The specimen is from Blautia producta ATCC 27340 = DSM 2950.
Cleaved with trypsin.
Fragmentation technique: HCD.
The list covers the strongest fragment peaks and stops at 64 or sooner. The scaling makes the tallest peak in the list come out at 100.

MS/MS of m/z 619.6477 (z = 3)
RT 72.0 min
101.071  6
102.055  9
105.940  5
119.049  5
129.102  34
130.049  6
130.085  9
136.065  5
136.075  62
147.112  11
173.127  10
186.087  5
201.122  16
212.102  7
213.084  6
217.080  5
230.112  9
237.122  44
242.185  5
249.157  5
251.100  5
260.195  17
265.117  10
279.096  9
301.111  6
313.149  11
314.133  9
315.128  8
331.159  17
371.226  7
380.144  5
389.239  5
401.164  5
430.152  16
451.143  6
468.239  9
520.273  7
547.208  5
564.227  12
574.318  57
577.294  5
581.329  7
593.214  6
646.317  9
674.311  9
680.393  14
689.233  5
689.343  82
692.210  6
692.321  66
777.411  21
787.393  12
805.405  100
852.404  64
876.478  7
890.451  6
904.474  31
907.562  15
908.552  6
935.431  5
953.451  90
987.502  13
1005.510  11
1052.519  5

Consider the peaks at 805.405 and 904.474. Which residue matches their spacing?
The residue mass of valine (V) is 99.068, which matches the gap of 99.069.

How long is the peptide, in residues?
Residue count: 16.

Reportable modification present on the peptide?
No modification to report.

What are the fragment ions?
* 147.112 = y1 +K
* 260.195 = y2 +I
* 389.239 = y3 +E
* 574.318 = y5 +GQ
* 689.343 = y6 +D
* 852.404 = y7 +Y
* 953.451 = y8 +T
* 1052.519 = y9 +V
* 242.185 = b2 +KL
* 520.273 = b4 +YD
* 577.294 = b5 +G
* 692.321 = b6 +D
* 805.405 = b7 +L
* 904.474 = b8 +V
* 1005.510 = b9 +T
* 129.102 = y1-H2O
* 130.085 = y1-NH3
* 371.226 = y3-H2O
* 674.311 = b6-H2O
* 787.393 = b7-H2O
* 987.502 = b9-H2O
* 777.411 = a7
* 876.478 = a8
* 173.127 = int. VT-CO
* 186.087 = int. GQ
* 201.122 = int. VT
* 237.122 = int. TY-CO
* 251.100 = int. YD-CO
* 265.117 = int. TY
* 279.096 = int. YD
* 301.111 = int. DGQ
* 315.128 = int. GQE
* 380.144 = int. TYD
* 401.164 = int. DGDL
* 430.152 = int. DGQE
* 451.143 = int. YDGD
* 101.071 = immonium Q
* 102.055 = immonium E
* 136.075 = immonium Y

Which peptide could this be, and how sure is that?
KLYDGDLVTYDGQEIK (prob. 99%)

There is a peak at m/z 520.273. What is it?
m/z 520.273 represents b4, namely the first 4 residues (KLYD), charge 1+.